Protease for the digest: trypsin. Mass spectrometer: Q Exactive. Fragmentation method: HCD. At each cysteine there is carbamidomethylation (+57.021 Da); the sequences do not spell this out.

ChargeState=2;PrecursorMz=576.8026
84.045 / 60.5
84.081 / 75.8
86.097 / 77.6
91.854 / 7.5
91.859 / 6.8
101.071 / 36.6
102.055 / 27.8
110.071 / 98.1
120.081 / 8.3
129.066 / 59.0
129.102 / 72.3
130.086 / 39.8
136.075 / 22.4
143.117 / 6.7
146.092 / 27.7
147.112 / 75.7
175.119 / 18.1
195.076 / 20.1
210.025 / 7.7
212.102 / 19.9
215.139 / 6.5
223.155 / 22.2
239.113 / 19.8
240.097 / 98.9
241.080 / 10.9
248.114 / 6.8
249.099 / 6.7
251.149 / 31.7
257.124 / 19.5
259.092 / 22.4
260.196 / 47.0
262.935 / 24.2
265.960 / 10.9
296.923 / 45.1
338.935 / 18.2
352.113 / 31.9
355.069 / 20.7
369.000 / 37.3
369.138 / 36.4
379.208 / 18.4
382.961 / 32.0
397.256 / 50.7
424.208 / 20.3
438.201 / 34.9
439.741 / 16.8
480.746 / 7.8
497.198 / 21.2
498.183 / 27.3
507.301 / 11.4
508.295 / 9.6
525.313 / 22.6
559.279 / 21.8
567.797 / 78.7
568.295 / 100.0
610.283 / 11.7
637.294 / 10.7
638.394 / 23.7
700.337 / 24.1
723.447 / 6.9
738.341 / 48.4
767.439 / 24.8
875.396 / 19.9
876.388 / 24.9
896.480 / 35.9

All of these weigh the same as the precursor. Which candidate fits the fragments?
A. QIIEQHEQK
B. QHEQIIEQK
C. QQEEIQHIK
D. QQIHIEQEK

C = QQEEIQHIK.

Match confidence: very strong
Peaks accounted for: precursor-NH3++ 568.30; b2-NH3 240.10; immonium H 110.07; precursor-H2O++ 567.80; immonium L/I 86.10; immonium K-NH3 84.08; y1 147.11; y1-H2O 129.10; immonium E-H2O 84.05; y3 397.26; b6-H2O 738.34; y2 260.20; y1-NH3 130.09; a1 101.07; b3-NH3 369.14; y7 896.48; b7-H2O++ 438.20; int. HI 251.15; immonium E 102.06; b4-NH3 498.18; b7-NH3 876.39; y6 767.44; y5 638.39; y4 525.31; int. EE 259.09; int. HI-CO 223.16; b4-H2O 497.20; b7-H2O 875.40; b2-H2O 239.11; b2 257.12; int. IQH 379.21; y7-H2O++ 439.74; b5-H2O 610.28; y4-H2O 507.30; int. EE-H2O 241.08